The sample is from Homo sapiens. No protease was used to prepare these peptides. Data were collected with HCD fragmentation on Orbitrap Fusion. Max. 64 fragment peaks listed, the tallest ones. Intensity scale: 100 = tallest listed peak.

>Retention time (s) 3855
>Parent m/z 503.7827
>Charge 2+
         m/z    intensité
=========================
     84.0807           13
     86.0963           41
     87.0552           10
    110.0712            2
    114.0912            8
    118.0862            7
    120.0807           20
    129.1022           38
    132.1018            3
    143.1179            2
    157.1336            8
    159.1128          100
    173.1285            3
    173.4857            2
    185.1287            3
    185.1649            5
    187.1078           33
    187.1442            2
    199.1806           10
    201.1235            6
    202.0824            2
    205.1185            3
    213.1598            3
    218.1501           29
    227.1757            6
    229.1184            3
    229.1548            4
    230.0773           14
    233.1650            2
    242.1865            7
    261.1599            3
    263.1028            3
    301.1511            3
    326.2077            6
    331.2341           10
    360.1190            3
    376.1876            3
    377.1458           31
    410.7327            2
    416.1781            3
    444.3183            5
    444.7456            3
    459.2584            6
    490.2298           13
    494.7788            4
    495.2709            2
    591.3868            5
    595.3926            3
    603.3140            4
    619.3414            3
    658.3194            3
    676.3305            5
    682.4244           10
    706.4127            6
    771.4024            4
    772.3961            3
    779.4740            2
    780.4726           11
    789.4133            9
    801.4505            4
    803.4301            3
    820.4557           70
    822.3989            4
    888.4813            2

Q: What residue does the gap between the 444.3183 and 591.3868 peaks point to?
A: Gap of 147.0685 observed, consistent with residue mass 147.0684 for phenylalanine (F).

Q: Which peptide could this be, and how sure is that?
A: SVNDFIIKA - firm

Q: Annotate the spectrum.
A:
mz,ion
84.0807,Imm-K-NH3
86.0963,Imm-L/I
87.0552,Imm-N
120.0807,Imm-F
159.1128,a2
187.1078,b2
199.1806,int(II-CO)
201.1235,y2-NH3
202.0824,int(ND-CO)
218.1501,y2
227.1757,int(II)
230.0773,int(ND)
233.1650,int(FI-CO)
242.1865,int(IK)
261.1599,int(FI)
263.1028,int(DF)
301.1511,b3
331.2341,y3
376.1876,int(DFI)
377.1458,int(NDF)
410.7327,y7²⁺
416.1781,b4
444.3183,y4
459.2584,b8²⁺
490.2298,int(NDFI)
494.7788,precursor-H2O²⁺
495.2709,precursor-NH3²⁺
591.3868,y5
658.3194,b6-H2O
676.3305,b6
706.4127,y6
771.4024,b7-H2O
789.4133,b7
803.4301,y7-NH3
820.4557,y7

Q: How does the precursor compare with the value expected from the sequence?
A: Since the calculated m/z is 503.7820, the error works out to +1.3 ppm.